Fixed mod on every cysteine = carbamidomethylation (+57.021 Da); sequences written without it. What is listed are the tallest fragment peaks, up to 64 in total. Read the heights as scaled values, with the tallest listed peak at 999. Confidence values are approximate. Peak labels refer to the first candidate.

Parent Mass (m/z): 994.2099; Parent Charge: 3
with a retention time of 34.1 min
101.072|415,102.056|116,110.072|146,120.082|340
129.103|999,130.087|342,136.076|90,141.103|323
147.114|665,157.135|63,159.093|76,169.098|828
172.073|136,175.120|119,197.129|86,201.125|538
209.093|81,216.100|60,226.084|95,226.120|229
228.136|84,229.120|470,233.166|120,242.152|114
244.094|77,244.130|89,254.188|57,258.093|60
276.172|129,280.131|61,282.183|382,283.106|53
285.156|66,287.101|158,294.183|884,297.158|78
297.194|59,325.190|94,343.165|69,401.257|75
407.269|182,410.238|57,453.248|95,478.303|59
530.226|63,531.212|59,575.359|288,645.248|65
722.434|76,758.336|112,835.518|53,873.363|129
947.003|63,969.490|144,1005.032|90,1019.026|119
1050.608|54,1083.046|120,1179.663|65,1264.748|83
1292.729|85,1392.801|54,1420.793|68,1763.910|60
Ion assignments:
- y(1), 147.114
- y(2), 294.183
- y(3), 407.269
- y(4), 478.303
- y(5), 575.359
- b(2), 229.120
- b(3), 343.165
- b(7), 758.336
- b(8), 873.363
- b(18)++, 969.490
- b(19)++, 1019.026
- b(20)++, 1083.046
- y(1)-H2O, 129.103
- y(1)-NH3, 130.087
- y(2)-H2O, 276.172
- a(2), 201.125
- PAG internal, 226.120
- AGV internal, 228.136
- PAI internal, 282.183
- GVQ internal, 285.156
- NGD internal, 287.101
- QPA internal, 297.158
- PAGV internal, 325.190
- PAGVQ internal, 453.248
- immonium Q, 101.072
- immonium E, 102.056
- immonium F, 120.082
Best candidate: VENGDKDDIETNLLRPAGVQLQPAIFK
Confidence: 0.90
Close rivals: n/a
Precursor error: +13.9 ppm; Explained intensity: 65%; Cleavages seen: 12 of 26; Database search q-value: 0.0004; Protein match: Myoferlin (CSKR_201251, A0A8T1MNR8); Taxon: Clonorchis sinensis; Observed mass: 2979.608 Da; Stretches of unproven order: V1-E2, G4-D7, I9-G18, L21-Q22

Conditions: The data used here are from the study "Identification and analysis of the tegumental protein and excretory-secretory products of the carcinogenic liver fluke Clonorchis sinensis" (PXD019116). Species listed for the study: Rattus norvegicus and Clonorchis sinensis. Experimental condition: time: adult stage. Protease for the digest: trypsin. The measurements were made on LTQ Orbitrap Elite.